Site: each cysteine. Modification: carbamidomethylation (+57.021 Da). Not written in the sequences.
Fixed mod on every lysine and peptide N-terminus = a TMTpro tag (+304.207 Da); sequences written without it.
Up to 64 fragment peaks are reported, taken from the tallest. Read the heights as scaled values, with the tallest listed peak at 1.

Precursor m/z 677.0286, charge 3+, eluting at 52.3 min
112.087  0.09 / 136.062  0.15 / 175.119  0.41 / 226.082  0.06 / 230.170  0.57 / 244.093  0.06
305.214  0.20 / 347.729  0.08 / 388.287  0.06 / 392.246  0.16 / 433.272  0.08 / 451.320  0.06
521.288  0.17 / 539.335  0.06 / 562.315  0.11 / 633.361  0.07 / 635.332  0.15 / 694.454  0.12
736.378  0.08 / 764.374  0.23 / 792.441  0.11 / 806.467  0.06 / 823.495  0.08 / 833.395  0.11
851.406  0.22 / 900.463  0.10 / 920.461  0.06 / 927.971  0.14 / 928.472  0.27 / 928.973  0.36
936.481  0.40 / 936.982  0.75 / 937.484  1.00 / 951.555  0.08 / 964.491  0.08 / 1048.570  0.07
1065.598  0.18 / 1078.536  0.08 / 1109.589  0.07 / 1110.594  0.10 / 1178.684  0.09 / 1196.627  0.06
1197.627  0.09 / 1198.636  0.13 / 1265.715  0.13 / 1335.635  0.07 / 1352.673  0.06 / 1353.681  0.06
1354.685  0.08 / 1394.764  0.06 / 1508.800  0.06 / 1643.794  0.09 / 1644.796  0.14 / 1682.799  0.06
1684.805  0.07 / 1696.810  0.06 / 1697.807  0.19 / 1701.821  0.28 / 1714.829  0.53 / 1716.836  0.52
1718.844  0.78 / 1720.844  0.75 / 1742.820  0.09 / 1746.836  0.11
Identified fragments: 112.087 Imm-R-NH3; 175.119 y1; 305.214 cleaved tag; 347.729 y3 2+; 392.246 b1; 521.288 b2; 633.361 y8 2+; 635.332 b3; 694.454 y3; 736.378 a4; 764.374 b4; 806.467 y4-NH3; 823.495 y4; 833.395 b5-H2O; 851.406 b5; 951.555 y5; 964.491 b6; 1048.570 y6-NH3; 1065.598 y6; 1078.536 b7; 1178.684 y7; 1265.715 y8; 1335.635 b9; 1394.764 y9; 1508.800 y10
Top candidate: SENESLNQESKR - very high
Theoretical neutral mass: 2028.0733 Da
Mass error: -4.6 ppm
Explained intensity: 26%
Bonds covered: 10 of 11
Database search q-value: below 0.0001
Protein: Actin-histidine N-methyltransferase (SETD3, Q86TU7)
Protein positions: 565-576
Observed mass: 2028.064 Da

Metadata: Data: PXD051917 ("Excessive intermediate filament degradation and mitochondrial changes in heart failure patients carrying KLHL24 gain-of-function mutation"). The sample under study is from Homo sapiens. Digestion was done with trypsin. Tandem mass spectra were obtained on Orbitrap Exploris 480 by means of HCD fragmentation.